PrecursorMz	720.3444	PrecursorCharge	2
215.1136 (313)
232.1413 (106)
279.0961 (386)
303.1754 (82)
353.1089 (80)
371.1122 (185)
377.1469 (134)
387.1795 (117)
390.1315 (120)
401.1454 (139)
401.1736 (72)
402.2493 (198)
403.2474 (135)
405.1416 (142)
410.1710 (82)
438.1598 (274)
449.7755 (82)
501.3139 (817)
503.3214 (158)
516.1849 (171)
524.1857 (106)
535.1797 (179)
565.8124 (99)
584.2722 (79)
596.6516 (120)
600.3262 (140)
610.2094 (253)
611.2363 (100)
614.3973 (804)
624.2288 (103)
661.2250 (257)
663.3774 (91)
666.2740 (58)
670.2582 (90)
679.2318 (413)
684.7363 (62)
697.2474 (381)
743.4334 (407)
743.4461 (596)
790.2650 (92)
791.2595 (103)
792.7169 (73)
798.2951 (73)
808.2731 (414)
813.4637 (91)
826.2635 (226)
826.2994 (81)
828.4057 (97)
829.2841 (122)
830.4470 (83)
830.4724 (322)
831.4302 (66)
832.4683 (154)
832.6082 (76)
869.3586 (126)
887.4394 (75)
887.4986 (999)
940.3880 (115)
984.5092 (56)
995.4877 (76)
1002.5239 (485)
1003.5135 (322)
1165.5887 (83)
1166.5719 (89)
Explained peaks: 232.1413 -> y(2), 303.1754 -> y(3), 402.2493 -> y(4), 501.3139 -> y(5), 614.3973 -> y(6), 743.4461 -> y(7), 830.4724 -> y(8), 887.4986 -> y(9), 1002.5239 -> y(10), 1165.5887 -> y(11), 438.1598 -> b(3), 610.2094 -> b(5), 697.2474 -> b(6), 826.2994 -> b(7), 215.1136 -> y(2)-NH3, 984.5092 -> y(10)-H2O, 535.1797 -> b(4)-H2O, 679.2318 -> b(6)-H2O, 808.2731 -> b(7)-H2O, 410.1710 -> a(3), 798.2951 -> a(7), 279.0961 -> internal YD
Putative peptide: (-17.03)-QYYDGSEIVVAGR
Estimated probability: 99%
Alternatives: none found
Modified residues: cyclisation to pyroglutamate on the N-terminus | Calculated monoisotopic mass: 1438.6729 Da | Precursor error: +1.0 ppm | Bonds covered: 10 of 12 | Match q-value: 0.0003 | Measured neutral mass: 1438.674 Da | Order taken from the database: Q1-Y2, G12-R13

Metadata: Digestion: trypsin.